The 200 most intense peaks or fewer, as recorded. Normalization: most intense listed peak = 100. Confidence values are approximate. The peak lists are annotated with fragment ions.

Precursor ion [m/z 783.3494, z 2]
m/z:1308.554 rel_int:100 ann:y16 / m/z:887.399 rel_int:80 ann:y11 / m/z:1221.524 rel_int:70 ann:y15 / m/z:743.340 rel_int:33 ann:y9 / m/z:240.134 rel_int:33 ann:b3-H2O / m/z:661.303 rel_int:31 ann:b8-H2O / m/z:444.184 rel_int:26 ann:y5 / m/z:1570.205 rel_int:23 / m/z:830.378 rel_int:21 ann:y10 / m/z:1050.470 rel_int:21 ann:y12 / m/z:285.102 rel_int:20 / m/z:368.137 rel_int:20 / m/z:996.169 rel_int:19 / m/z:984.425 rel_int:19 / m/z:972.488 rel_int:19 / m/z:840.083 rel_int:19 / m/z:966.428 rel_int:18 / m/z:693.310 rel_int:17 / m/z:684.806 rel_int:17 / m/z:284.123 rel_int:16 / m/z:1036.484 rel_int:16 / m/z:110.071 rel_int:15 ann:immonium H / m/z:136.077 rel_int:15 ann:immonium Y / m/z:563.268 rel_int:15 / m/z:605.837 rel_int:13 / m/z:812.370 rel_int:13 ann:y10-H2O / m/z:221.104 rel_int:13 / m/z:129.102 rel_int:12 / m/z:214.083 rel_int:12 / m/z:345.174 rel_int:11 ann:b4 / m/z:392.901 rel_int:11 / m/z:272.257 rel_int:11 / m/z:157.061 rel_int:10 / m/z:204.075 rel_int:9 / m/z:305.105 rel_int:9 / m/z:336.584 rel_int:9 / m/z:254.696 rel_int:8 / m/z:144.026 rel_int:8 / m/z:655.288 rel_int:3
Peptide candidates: {"GSISGGGYGSGGGKHSSGG": "90%"}
Modified residues: none; Calculated monoisotopic mass: 1564.6866 Da; Mass error: -1.5 ppm; Share of listed intensity explained: 56%; Cleavages seen: 7 of 18; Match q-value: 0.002; Source protein: Keratin, type II cytoskeletal 2 epidermal (KRT2, P35908); Species: Homo sapiens; Observed mass: 1564.684 Da; Order not shown by the fragments: G1-I3, G11-K14, H15-G19

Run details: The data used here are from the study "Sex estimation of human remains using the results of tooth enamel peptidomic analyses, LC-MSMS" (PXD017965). Biological source: Homo sapiens. Experimental condition: material: tooth enamel (archaeological remains). Proteolytic digestion was not part of the sample preparation. Spectra were acquired on Q Exactive.